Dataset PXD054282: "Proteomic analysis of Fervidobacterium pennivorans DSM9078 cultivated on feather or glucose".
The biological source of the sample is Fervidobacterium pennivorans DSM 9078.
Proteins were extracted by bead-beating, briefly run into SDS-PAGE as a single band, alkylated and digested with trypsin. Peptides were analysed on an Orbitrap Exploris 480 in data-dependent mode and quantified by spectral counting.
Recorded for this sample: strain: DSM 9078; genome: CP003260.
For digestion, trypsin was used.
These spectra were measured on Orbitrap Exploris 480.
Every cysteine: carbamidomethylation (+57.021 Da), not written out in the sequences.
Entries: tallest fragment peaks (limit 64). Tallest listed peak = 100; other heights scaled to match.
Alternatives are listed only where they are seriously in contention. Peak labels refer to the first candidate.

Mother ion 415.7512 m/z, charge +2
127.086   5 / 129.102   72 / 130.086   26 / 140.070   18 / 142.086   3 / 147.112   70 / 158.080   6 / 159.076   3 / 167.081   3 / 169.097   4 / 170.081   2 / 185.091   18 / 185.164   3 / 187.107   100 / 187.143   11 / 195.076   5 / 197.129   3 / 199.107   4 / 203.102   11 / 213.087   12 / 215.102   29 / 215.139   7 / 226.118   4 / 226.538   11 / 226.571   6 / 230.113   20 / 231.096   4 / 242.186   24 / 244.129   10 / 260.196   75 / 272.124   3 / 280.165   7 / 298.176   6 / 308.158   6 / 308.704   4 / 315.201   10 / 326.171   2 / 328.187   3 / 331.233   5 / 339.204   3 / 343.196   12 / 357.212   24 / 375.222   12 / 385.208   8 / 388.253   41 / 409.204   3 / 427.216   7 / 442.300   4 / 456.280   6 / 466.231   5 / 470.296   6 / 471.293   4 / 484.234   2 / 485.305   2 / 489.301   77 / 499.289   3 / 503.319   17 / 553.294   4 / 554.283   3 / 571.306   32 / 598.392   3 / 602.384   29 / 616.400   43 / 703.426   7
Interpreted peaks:
147.112	y1
260.196	y2
375.222	y3
503.319	y4
616.400	y5
308.704	y5++
215.102	b2
328.187	b3
456.280	b4
571.306	b5
129.102	y1-H2O
130.086	y1-NH3
242.186	y2-H2O
357.212	y3-H2O
485.305	y4-H2O
598.392	y5-H2O
553.294	b5-H2O
554.283	b5-NH3
187.107	a2
244.129	internal KD
470.296	internal LKDI
Assignment: DVLKDIK (0.98)
Mods: none
Elemental formula: C37H67N9O12
Error: -3.7 ppm
Explained intensity: 58%
Protein's organism: Fervidobacterium pennivorans
Precursor neutral mass: 829.488 Da